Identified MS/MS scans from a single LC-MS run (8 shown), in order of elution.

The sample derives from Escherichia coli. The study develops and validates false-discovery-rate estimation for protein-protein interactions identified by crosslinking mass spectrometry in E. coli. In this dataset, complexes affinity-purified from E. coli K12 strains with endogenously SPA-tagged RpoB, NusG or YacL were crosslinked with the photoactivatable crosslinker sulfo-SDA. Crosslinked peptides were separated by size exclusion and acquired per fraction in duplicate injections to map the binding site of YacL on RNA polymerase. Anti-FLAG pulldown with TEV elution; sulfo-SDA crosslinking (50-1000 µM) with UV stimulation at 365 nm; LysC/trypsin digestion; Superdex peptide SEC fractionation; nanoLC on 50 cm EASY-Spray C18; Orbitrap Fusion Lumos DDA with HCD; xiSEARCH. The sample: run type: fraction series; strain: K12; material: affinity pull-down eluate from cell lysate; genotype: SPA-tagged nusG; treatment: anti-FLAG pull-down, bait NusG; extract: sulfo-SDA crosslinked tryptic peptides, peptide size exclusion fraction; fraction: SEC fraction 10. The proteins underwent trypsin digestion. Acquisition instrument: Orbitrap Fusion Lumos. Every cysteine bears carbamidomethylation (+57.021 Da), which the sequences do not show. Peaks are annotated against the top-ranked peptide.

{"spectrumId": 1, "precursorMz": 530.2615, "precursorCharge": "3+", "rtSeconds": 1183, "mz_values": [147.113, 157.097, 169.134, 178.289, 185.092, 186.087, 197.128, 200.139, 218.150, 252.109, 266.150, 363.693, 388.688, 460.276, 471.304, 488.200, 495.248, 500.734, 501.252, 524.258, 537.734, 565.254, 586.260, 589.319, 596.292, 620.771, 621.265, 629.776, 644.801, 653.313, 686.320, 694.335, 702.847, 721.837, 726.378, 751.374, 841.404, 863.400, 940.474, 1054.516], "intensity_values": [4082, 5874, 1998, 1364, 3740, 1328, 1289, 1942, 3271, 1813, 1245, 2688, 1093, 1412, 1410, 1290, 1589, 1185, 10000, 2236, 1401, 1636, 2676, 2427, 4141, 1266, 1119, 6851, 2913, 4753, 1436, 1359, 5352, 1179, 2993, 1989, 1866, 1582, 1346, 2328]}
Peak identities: 147.113 = y1 +K, 218.150 = y2 +A, 460.276 = y4 +EI, 589.319 = y5 +E, 726.378 = y6 +H, 363.693 = y6^2+, 841.404 = y7 +D, 940.474 = y8 +V, 1054.516 = y9 +N, 596.292 = y10^2+ +H, 653.313 = y11^2+ +N, 702.847 = y12^2+ +V, 751.374 = y13^2+ +P, 501.252 = y13^3+, 185.092 = b2 +SP, 863.400 = b8, 500.734 = b9^2+ +H, 565.254 = b10^2+ +E, 629.776 = b11^2+ +E, 686.320 = b12^2+ +I, 721.837 = b13^2+ +A, 200.139 = y2-H2O, 644.801 = y11-NH3^2+, 694.335 = y12-NH3^2+, 266.150 = b3-H2O, 620.771 = b11-H2O^2+, 621.265 = b11-NH3^2+, 157.097 = a2, 524.258 = p-H2O^3+, 169.134 = PV-CO internal, 197.128 = PV internal, 252.109 = NH internal
Candidate sequences:
  SPVNHNVDHEEIAK	near certain
Source protein: Ubiquinone biosynthesis O-methyltransferase (ubiG, Q8XE29) | Organism: Escherichia coli | Order not shown by the fragments: none

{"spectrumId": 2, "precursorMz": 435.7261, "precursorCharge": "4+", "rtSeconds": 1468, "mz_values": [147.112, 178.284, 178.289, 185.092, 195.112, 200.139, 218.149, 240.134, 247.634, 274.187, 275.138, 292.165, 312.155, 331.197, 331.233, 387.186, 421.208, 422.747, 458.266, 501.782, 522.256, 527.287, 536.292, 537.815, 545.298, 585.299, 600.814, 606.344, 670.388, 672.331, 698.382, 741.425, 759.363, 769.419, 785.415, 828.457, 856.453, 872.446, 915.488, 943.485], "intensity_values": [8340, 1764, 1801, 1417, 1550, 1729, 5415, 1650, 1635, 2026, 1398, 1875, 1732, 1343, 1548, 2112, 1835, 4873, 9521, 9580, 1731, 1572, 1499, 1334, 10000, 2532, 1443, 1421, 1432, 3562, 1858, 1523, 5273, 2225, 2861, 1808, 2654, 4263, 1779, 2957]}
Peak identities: 147.112 = y1 +K, 218.149 = y2 +A, 331.233 = y3 +L, 422.747 = y7^2+, 458.266 = y8^2+ +A, 501.782 = y9^2+ +S, 545.298 = y10^2+ +S, 292.165 = b2 +YK, 421.208 = b3 +E, 522.256 = b4 +T, 200.139 = y2-H2O, 536.292 = y10-H2O^2+, 600.814 = y11-H2O^2+, 275.138 = b2-NH3
Candidate sequences:
  YKETESSAVREELAK	near certain
Source protein: UvrABC system protein A (uvrA, Q8X5U9) | Organism: Escherichia coli | Order not shown by the fragments: Y1-K2, V9-E12

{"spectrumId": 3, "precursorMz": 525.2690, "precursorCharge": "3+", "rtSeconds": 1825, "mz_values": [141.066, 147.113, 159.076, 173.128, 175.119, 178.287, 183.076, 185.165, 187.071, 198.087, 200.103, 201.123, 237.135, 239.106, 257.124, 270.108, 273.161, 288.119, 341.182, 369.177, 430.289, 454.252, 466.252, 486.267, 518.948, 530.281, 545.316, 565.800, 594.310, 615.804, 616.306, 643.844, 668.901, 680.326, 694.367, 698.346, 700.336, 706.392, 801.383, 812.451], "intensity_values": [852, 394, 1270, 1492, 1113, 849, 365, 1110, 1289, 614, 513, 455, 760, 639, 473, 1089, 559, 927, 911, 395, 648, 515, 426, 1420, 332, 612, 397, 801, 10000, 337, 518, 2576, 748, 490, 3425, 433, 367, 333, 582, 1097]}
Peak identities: 175.119 = y1 +R, 430.289 = y3 +RV, 545.316 = y4 +D, 273.161 = y4^2+, 466.252 = y8^2+, 530.281 = y9^2+ +Q, 565.800 = y10^2+ +A, 594.310 = y11^2+ +G, 643.844 = y12^2+ +V, 694.367 = y13^2+ +T, 187.071 = b2 +GE, 288.119 = b3 +T, 801.383 = y7-NH3, 270.108 = b3-H2O, 369.177 = b4-H2O, 159.076 = a2, 173.128 = TV-CO internal, 200.103 = AQ internal, 201.123 = TV internal, 257.124 = GAQ internal
Candidate sequences:
  GETVGAQLTGDDRVR	near certain
Source protein: Bifunctional protein PutA (putA, P09546) | Organism: Escherichia coli | Order not shown by the fragments: G1-E2, L8-D11, R13-V14

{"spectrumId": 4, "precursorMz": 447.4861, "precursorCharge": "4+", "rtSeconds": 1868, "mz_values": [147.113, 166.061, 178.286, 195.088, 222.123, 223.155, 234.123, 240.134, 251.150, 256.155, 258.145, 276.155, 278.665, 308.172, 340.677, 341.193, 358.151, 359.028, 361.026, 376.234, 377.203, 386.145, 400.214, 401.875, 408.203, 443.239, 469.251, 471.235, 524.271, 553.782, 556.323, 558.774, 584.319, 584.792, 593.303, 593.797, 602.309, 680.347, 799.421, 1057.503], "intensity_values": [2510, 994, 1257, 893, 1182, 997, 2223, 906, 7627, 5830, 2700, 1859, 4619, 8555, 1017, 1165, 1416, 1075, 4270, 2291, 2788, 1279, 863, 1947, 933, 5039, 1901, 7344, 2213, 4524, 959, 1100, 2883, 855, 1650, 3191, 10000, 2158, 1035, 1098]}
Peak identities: 147.113 = y1 +K, 276.155 = y2 +E, 377.203 = y3 +T, 524.271 = y4 +F, 553.782 = y9^2+, 602.309 = y10^2+ +P, 401.875 = y10^3+, 251.150 = b2 +LH, 308.172 = b3 +G, 471.235 = b4 +Y, 584.319 = b5 +L, 341.193 = b6^2+ +P, 258.145 = y2-H2O, 593.303 = y10-H2O^2+, 593.797 = y10-NH3^2+, 223.155 = a2, 443.239 = a4, 556.323 = a5, 195.088 = HG internal, 358.151 = HGY internal, 469.251 = PSRQ internal, 680.347 = PSRQPN internal
Candidate sequences:
  LHGYLPSRQPNFTEK	near certain
Source protein: Pyruvate dehydrogenase E1 component (aceE, P0AFG9) | Organism: Escherichia coli | Order not shown by the fragments: L1-H2, S7-N11

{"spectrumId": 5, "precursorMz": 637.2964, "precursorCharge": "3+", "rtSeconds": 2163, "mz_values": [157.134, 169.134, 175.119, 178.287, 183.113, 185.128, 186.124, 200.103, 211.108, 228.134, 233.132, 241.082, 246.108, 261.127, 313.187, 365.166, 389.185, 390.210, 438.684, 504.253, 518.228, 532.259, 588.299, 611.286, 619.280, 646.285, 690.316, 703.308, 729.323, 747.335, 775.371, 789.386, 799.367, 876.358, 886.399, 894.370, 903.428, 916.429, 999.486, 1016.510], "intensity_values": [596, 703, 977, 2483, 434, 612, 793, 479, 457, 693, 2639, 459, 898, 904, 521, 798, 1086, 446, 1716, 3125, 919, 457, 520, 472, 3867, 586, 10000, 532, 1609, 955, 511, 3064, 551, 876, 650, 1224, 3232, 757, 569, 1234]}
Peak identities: 175.119 = y1 +R, 390.210 = y4 +SGA, 504.253 = y5 +N, 619.280 = y6 +D, 690.316 = y7 +A, 789.386 = y8 +V, 903.428 = y9 +N, 1016.510 = y10 +L, 261.127 = b2 +M(ox)I, 389.185 = b3 +Q, 518.228 = b4 +E, 646.285 = b5 +Q, 747.335 = b6 +T, 894.370 = b7 +M(ox), 886.399 = y9-NH3, 999.486 = y10-NH3, 729.323 = b6-H2O, 876.358 = b7-H2O, 233.132 = a2, 228.134 = LN internal
Candidate sequences:
  M(ox)IQEQTM(ox)LNVADNSGAR	near certain
Source protein: Large ribosomal subunit protein uL14 (rplN, P0ADY5) | Organism: Escherichia coli | Order not shown by the fragments: M1-I2, S14-A16

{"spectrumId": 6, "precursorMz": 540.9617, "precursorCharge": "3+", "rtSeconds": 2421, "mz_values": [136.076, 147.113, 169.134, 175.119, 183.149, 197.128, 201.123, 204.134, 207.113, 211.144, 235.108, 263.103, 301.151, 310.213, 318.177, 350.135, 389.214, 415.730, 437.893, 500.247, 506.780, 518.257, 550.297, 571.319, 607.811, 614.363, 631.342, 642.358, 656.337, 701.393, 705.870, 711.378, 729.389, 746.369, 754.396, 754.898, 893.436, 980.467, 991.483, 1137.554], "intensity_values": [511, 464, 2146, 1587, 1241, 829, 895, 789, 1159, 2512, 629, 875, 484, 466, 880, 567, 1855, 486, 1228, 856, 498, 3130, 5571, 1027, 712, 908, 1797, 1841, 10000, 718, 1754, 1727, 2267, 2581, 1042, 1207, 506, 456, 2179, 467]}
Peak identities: 175.119 = y1 +R, 506.780 = y9^2+, 550.297 = y10^2+ +S, 607.811 = y11^2+ +D, 656.337 = y12^2+ +P, 437.893 = y12^3+, 705.870 = y13^2+ +V, 754.396 = y14^2+ +P, 211.144 = b2 +LP, 310.213 = b3 +V, 183.149 = a2, 169.134 = PV-CO internal, 197.128 = PV internal, 754.898 = y14^2+ isotope
Candidate sequences:
  LPVPDSPGLRPTTDR	near certain
Source protein: Ribosomal RNA small subunit methyltransferase D (rsmD, P0ADX9) | Organism: Escherichia coli | Order not shown by the fragments: P7-D14

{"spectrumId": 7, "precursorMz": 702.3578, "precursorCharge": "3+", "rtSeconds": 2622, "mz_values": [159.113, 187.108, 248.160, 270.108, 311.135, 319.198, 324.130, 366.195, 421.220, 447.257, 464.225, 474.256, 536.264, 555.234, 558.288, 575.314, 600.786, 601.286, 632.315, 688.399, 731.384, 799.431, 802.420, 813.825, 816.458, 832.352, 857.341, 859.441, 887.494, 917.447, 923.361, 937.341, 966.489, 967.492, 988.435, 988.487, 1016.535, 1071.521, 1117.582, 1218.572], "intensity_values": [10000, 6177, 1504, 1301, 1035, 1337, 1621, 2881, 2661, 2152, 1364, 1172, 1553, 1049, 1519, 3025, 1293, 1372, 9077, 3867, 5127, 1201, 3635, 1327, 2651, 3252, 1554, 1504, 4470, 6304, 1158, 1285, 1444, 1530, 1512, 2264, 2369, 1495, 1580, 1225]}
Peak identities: 248.160 = y2 +TK, 319.198 = y3 +A, 447.257 = y4 +Q, 575.314 = y5 +Q, 688.399 = y6 +I, 816.458 = y7 +Q, 887.494 = y8 +A, 1016.535 = y9 +E, 1117.582 = y10 +T, 421.220 = b3 +RYT, 632.315 = b5 +PN, 731.384 = b6 +V, 366.195 = b6^2+, 802.420 = b7 +A, 917.447 = b8 +D, 988.487 = b9 +A, 1218.572 = b11 +TE, 558.288 = y5-NH3, 799.431 = y7-NH3, 1071.521 = b10-H2O, 536.264 = b10-H2O^2+, 600.786 = b11-H2O^2+, 601.286 = b11-H2O^2+ isotope
Candidate sequences:
  RYTPNVADATEAQIQQATK	near certain
Source protein: Cytochrome bd-I ubiquinol oxidase subunit 1 (cydA, P0ABJ9) | Organism: Escherichia coli | Order not shown by the fragments: R1-T3, P4-N5, T18-K19

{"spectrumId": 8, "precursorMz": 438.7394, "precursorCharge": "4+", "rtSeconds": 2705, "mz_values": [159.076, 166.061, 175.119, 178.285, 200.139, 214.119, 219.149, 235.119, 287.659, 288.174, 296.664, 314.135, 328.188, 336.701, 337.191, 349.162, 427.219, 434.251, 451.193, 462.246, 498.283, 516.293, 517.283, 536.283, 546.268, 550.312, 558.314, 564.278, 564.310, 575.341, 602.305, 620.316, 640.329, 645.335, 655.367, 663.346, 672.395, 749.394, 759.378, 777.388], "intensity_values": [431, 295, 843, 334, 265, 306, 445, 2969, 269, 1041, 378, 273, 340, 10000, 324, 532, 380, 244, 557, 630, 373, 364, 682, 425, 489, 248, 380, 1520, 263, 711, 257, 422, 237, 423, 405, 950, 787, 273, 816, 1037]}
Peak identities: 175.119 = y1 +R, 575.341 = y4 +PFR, 288.174 = y4^2+, 672.395 = y5 +P, 336.701 = y5^2+, 517.283 = y8^2+ +FVD, 159.076 = b2 +GT, 620.316 = b6, 558.314 = y4-NH3, 655.367 = y5-NH3, 328.188 = y5-NH3^2+, 602.305 = b6-H2O, 235.119 = PH internal, 349.162 = PHN internal, 462.246 = PHNI internal, 498.283 = PPFR internal
Candidate sequences:
  GTPHNIVFVDPPFRR	very likely
Source protein: Ribosomal RNA small subunit methyltransferase D (rsmD, P0ADX9) | Organism: Escherichia coli | Order not shown by the fragments: G1-T2, P3-I6, F8-D10, P12-R14